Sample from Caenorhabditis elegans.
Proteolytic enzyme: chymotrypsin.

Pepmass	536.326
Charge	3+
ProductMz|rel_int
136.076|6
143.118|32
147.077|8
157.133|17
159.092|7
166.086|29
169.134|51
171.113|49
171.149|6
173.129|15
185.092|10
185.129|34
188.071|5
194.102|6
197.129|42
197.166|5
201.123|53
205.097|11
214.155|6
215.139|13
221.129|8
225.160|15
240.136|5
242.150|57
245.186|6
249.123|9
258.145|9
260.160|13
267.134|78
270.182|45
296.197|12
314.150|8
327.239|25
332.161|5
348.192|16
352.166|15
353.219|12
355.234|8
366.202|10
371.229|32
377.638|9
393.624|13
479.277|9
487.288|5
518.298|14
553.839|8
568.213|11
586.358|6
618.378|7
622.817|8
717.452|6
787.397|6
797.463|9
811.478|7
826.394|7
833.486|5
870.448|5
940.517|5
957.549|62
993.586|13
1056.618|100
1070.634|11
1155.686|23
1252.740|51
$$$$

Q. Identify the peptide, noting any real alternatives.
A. IAGIPVVGADRLGKLQ
Confidence: 0.99
Competing matches: none found

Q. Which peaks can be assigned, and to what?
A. 147.077 y1; 260.160 y2; 957.549 y9; 479.277 y9++; 1056.618 y10; 1155.686 y11; 1252.740 y12; 185.129 b2; 242.150 b3; 355.234 b4; 371.229 y3-NH3; 811.478 y7-H2O; 940.517 y9-NH3; 157.133 a2; 214.155 a3; 327.239 a4; 296.197 int. PVV; 353.219 int. PVVG